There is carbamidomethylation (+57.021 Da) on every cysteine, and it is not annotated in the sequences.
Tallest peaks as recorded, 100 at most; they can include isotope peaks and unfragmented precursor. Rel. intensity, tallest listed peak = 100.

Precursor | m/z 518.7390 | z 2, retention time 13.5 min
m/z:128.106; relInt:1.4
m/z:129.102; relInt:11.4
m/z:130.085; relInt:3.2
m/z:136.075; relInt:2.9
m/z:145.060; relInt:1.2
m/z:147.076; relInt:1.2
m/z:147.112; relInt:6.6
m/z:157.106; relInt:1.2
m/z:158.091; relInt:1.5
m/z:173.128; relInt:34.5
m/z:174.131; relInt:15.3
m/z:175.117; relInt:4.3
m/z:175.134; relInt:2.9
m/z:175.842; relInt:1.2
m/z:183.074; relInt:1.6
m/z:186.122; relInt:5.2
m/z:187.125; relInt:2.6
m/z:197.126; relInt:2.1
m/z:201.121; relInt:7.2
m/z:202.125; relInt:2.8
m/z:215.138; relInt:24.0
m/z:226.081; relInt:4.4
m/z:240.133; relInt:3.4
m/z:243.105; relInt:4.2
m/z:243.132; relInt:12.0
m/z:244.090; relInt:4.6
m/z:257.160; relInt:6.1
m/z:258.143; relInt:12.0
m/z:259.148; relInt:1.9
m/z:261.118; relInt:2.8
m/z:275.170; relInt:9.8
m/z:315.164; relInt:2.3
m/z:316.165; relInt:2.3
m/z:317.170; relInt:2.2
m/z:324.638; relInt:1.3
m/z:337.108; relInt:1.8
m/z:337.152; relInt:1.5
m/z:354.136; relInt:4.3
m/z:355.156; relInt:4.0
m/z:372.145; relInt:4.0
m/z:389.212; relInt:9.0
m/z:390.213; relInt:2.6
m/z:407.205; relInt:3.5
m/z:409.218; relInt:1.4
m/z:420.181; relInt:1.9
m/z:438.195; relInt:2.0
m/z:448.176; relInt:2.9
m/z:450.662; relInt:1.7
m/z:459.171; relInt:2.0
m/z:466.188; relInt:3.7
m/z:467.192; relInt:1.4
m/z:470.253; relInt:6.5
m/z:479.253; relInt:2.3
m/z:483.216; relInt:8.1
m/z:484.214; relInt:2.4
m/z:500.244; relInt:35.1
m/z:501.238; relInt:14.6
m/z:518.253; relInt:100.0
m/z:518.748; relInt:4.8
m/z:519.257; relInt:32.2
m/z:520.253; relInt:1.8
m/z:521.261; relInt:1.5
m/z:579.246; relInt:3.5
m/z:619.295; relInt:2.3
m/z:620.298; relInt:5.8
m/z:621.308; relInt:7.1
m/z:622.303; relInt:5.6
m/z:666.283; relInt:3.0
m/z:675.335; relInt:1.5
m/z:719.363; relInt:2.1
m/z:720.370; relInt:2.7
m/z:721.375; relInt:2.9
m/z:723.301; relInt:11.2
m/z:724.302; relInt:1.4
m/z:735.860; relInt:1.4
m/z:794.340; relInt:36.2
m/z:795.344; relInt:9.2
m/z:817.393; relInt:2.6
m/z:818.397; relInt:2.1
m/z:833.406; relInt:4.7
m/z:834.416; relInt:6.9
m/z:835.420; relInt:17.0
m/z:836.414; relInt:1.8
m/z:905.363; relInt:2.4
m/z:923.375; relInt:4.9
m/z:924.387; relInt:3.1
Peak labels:
175.117 y(1) +R
407.205 y(3) +TM
579.246 y(5) +GD
666.283 y(6) +S
723.301 y(7) +G
794.340 y(8) +A
923.375 y(9) +E
243.132 b(2) +LE
157.106 y(1)-18
158.091 y(1)-17
324.638 y(6)-18^2
905.363 y(9)-18
215.138 a(2)
724.302 y(7) isotope
795.344 y(8) isotope
Match: LEAGSGDTMR (prob. 0.99)
PTMs: none; Precursor error: -2.0 ppm; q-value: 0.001; Precursor neutral mass: 1035.463 Da

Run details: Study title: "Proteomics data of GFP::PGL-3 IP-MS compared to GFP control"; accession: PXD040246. This one is from Caenorhabditis elegans. The sample was digested using trypsin. Instrument used: Orbitrap Exploris 480. Fragmentation used: HCD.